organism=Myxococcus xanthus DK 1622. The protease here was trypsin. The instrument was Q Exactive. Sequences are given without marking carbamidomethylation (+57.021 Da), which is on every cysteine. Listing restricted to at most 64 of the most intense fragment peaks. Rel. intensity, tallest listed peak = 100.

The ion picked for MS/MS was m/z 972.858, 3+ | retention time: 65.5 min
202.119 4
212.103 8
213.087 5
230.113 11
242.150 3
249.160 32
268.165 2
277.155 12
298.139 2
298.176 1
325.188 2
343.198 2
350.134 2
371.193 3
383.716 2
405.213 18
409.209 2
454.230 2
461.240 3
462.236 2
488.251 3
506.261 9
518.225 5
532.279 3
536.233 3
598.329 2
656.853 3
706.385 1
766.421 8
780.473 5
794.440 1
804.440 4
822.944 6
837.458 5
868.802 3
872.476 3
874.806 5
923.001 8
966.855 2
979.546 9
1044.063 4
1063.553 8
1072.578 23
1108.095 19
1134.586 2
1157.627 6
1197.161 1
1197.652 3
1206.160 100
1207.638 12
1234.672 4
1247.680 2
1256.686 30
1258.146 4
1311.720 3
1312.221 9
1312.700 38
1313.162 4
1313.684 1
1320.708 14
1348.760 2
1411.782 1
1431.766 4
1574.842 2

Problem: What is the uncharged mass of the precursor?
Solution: The value is 2915.552 Da, the product of (m/z − 1.00728) and 3.

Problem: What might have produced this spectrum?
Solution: YIQTPVAGELTVGRPTVAPEAPAGPPATR (prob. 99%)

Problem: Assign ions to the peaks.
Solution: {"internal-QT-CO": 202.12, "internal-QT-H2O": 212.10, "internal-QT": 230.11, "internal-IQ": 242.15, "a(2)": 249.16, "internal-PVA": 268.17, "b(2)": 277.16, "internal-APE": 298.14, "internal-TPV": 298.18, "internal-PVAG": 325.19, "internal-IQT": 343.20, "internal-AGEL": 371.19, "y(8)(2+)": 383.72, "b(3)": 405.21, "internal-PVAGE": 454.23, "b(4)-H2O": 488.25, "b(4)": 506.26, "y(11)(2+)": 532.28, "y(6)": 598.33, "y(8)": 766.42, "y(16)(2+)": 794.44, "y(17)(2+)": 822.94, "y(9)": 837.46, "y(18)(2+)": 872.48, "y(19)(2+)": 923.00, "p-H2O(3+)": 966.86, "y(20)(2+)": 979.55, "y(21)(2+)": 1044.06, "y(11)": 1063.55, "b(10)": 1072.58, "y(23)(2+)": 1108.10, "y(12)": 1134.59, "y(24)(2+)": 1157.63, "y(25)-H2O(2+)": 1197.16, "y(25)-NH3(2+)": 1197.65, "y(25)(2+)": 1206.16, "y(26)-H2O(2+)": 1247.68, "y(26)(2+)": 1256.69, "y(27)(2+)": 1320.71, "y(15)": 1431.77}

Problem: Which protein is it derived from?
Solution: asparaginase (ansA, Q1D1X2), residues 320 to 348.